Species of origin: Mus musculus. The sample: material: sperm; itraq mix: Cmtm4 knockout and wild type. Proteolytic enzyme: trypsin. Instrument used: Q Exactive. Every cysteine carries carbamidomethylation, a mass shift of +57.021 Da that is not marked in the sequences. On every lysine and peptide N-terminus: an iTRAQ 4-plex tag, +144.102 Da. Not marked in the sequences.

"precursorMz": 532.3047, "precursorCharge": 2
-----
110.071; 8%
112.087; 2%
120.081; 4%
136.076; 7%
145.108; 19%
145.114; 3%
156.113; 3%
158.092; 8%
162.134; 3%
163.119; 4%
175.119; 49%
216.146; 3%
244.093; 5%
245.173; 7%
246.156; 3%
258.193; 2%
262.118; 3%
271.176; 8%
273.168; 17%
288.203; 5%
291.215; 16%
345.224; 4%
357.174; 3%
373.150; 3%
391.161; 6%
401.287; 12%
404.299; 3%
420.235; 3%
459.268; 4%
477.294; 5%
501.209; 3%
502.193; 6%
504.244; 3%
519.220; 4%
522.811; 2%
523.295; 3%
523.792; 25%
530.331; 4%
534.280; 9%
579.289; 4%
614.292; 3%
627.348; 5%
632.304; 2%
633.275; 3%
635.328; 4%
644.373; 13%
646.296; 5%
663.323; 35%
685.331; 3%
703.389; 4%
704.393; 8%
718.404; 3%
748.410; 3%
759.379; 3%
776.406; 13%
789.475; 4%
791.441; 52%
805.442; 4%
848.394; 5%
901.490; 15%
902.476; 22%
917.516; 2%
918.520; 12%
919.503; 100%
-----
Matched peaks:
* 175.12 = y(1)
* 288.20 = y(2)
* 401.29 = y(3)
* 530.33 = y(4)
* 644.37 = y(5)
* 791.44 = y(6)
* 273.17 = b(1)
* 420.24 = b(2)
* 534.28 = b(3)
* 663.32 = b(4)
* 776.41 = b(5)
* 158.09 = y(1)-NH3
* 271.18 = y(2)-NH3
* 627.35 = y(5)-NH3
* 646.30 = b(4)-NH3
* 759.38 = b(5)-NH3
* 245.17 = a(1)
* 635.33 = a(4)
* 748.41 = a(5)
* 523.30 = precursor-H2O++
* 523.79 = precursor-NH3++
* 244.09 = internal NE
* 262.12 = internal FN
* 357.17 = internal NEI
* 373.15 = internal FNE-H2O
* 391.16 = internal FNE
* 504.24 = internal FNEI
* 112.09 = immonium R-NH3
* 120.08 = immonium F
* 145.11 = tag ion
Peptide: QFNEIIR
Est. probability: 0.99
Modifications: only the fixed ones
Chemical formula: C45[13C]3H78N13[15N]O13
Cleavages seen: 6 of 6
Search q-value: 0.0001